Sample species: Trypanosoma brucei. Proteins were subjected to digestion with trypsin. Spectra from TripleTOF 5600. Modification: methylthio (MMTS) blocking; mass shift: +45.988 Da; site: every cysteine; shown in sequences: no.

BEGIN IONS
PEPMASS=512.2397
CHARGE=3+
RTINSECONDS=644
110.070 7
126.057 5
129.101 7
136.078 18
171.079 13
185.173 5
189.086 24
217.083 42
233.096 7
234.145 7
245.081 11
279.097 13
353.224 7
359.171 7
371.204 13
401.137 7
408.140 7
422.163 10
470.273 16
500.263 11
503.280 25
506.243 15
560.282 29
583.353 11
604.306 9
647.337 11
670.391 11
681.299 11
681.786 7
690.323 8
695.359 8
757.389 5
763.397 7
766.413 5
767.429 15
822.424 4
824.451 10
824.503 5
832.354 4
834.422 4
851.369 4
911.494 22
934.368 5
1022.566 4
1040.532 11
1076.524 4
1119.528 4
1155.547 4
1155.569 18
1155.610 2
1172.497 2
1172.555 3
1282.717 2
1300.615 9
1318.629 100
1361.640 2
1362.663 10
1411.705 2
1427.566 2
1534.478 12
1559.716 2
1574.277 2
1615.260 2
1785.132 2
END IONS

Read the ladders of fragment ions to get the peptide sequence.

The precursor is at m/z 512.2397, its charge is 3+, and its neutral mass is 1533.697 Da.

Series: y; read from: C-terminus; start: water plus a proton (19.018):
y2 234.145: +215.127 = a gap that may be K + S (this step gives no order)
y3 371.204: +137.059 = H
y4 470.273: +99.069 = V
y5 583.353: +113.080 = L/I
y6 670.391: +87.038 = S
y7 767.429: +97.038 = P
y8 824.451: +57.022 = G
y9 911.494: +87.043 = S
y10 1040.532: +129.038 = E
y11 1155.569: +115.037 = D
y12 1318.629: +163.060 = Y
From the final y ion to the full peptide (MH+): 216.08 = a gap that may be D + T, or E + S (this step gives no order)

Together the steps give [gap 216.08]YDESGPSLVH[gap 215.127], with each open stretch written as its mass. L is written for L/I.

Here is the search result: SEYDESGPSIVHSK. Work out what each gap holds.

216.08: SE, 216.075 by calculation
215.127: SK, 215.127 by calculation
Its calculated mass is 1533.695 Da, and the precursor gives 1533.697.

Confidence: near certain
Ions assigned: {"imm H": 110.07, "y1-H2O": 129.10, "imm Y": 136.08, "a2": 189.09, "b2": 217.08, "y2": 234.15, "int(YD)": 279.10, "y3": 371.20, "int(EYD)": 408.14, "y4": 470.27, "parent-H2O+++": 506.24, "y5": 583.35, "y6": 670.39, "y7": 767.43, "y8": 824.45, "y9": 911.49, "y10": 1040.53, "y11": 1155.57, "y12-H2O": 1300.62, "y12": 1318.63}